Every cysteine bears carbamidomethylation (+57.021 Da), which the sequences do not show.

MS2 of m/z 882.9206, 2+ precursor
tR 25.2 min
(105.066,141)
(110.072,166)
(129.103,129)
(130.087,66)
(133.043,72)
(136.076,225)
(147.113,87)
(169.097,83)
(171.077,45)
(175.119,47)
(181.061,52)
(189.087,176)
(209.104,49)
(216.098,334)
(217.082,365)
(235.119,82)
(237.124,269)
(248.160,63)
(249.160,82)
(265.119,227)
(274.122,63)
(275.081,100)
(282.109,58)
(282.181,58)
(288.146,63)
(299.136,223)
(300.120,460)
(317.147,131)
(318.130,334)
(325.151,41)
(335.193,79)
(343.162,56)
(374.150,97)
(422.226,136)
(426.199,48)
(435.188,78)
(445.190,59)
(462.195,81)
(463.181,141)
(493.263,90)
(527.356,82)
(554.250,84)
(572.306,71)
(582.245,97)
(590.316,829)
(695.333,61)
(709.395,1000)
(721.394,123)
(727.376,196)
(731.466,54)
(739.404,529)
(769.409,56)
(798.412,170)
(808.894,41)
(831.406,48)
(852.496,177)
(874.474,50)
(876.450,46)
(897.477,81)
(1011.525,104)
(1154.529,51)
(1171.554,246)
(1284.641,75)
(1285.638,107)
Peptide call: SQ[Deamidated]TYICNVAHPASSTK
Estimated probability: 80%
Competing matches: SQTYICNVAHPASSTK as its M+1 isotope 15%
A deamidated peptide is hard to tell from a heavier isotope of the unmodified one.
Peak assignments (top candidate):
immonium H: 110.072
y1-H2O: 129.103
y1-NH3: 130.087
immonium C(cam): 133.043
immonium Y: 136.076
y1: 147.113
internal PA: 169.097
a2: 189.087
internal AH: 209.104
b2: 217.082
internal HP: 235.119
internal TY-CO: 237.124
y2: 248.160
internal TY: 265.119
internal IC: 274.122
internal CN: 275.081
b3-H2O: 300.120
b3: 318.130
y3: 335.193
internal PASS: 343.162
internal CNV: 374.150
y4: 422.226
internal CNVA: 445.190
b4-H2O: 463.181
y5: 493.263
y6-H2O: 572.306
y6: 590.316
y7: 727.376
y8: 798.412
y9: 897.477
y10: 1011.525
y11-NH3: 1154.529
y11: 1171.554
y12: 1284.641
y12 M+1: 1285.638

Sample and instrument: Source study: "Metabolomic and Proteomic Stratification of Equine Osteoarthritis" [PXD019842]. The sample was taken from Equus caballus. Sample details: material: synovial fluid; extract: native (no depletion). The peptides result from digestion with trypsin. Data were collected on Q Exactive.